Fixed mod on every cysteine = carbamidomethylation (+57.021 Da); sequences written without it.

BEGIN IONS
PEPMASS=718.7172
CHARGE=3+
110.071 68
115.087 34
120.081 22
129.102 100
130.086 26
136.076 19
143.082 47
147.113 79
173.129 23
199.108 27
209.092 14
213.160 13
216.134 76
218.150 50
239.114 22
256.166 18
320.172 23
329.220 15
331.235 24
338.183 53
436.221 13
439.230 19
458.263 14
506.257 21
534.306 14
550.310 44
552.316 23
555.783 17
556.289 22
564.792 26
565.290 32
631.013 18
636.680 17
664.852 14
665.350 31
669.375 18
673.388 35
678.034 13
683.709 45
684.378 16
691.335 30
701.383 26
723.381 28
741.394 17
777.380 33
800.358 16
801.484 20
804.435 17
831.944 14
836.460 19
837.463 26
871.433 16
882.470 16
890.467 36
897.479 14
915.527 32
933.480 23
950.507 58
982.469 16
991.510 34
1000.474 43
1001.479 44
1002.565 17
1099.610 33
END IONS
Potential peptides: none found

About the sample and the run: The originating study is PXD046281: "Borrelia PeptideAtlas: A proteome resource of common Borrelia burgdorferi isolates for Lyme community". The sample under study is from Borreliella burgdorferi. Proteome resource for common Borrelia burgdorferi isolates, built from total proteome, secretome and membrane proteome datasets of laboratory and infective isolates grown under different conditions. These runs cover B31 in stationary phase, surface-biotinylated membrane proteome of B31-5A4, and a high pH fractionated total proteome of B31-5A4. Recorded for this sample: run type: fraction series; strain: B31-5A4; extract: total proteome, high pH reversed-phase fractionation; fraction: fraction 5.